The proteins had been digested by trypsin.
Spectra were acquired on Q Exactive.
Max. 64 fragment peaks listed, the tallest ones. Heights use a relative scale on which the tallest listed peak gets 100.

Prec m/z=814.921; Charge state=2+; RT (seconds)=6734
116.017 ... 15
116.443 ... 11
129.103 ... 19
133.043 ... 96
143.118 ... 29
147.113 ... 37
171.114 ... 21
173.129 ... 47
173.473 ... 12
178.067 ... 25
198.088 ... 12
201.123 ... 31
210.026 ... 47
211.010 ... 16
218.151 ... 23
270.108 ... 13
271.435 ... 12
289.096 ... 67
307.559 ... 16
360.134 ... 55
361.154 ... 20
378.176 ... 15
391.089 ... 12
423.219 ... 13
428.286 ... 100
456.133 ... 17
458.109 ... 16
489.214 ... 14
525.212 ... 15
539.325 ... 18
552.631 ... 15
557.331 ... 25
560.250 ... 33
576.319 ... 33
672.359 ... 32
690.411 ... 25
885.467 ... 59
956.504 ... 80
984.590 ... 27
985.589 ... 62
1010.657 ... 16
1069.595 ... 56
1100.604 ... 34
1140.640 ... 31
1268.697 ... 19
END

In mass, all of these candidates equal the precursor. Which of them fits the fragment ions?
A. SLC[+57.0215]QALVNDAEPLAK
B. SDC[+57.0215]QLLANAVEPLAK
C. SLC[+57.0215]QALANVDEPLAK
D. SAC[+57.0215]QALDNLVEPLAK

Option C.

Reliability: confident
Ion assignments:
- 428.286: y4
- 133.043: imm C(cam)
- 956.504: y9
- 289.096: internal-C[+57.0215]Q
- 885.467: y8
- 1069.595: y10
- 360.134: internal-C[+57.0215]QA
- 173.129: a2
- 147.113: y1
- 560.250: b5
- 672.359: y6
- 1140.640: y11
- 201.123: b2
- 557.331: y5
- 218.151: y2
- 361.154: b3
- 129.103: y1-H2O
- 1268.697: y12
- 539.325: y5-H2O
- 489.214: b4